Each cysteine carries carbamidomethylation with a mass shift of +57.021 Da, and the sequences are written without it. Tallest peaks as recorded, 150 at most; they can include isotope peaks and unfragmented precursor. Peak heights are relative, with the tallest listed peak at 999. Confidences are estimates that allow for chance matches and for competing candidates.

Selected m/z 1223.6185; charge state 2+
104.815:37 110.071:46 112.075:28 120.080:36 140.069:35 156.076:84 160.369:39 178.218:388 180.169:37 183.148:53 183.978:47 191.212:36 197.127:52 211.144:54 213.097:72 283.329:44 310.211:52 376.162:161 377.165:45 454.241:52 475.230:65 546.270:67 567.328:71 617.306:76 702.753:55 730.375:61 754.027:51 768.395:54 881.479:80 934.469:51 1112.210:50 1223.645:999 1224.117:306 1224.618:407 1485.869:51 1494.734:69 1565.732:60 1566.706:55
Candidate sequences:
#1 LPVWASNIASCSGPLYLAAVYGH, probability 99%
Chemical formula: C113H168N28O31S | Cleavages seen: 13 of 22 | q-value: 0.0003 | Observed mass: 2445.222 Da
Identified fragments: 110.07 imm. H, 156.08 y1, 183.15 a2, 197.13 int PV, 211.14 b2, 213.10 y2, 310.21 b3, 376.16 y3, 377.17 y3+i, 454.24 int PVWA, 475.23 y4, 546.27 y5, 567.33 b5, 617.31 y6, 730.38 y7, 768.40 b7, 881.48 b8, 1494.73 y14, 1565.73 y15

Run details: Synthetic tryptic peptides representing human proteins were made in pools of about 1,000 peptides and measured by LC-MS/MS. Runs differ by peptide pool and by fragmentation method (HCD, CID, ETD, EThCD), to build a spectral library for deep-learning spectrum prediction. The sample: run type: standard; material: synthetic tryptic peptide pool. Peptides were fragmented with HCD and the spectra were recorded on Orbitrap Fusion ETD. Source: synthetic peptides.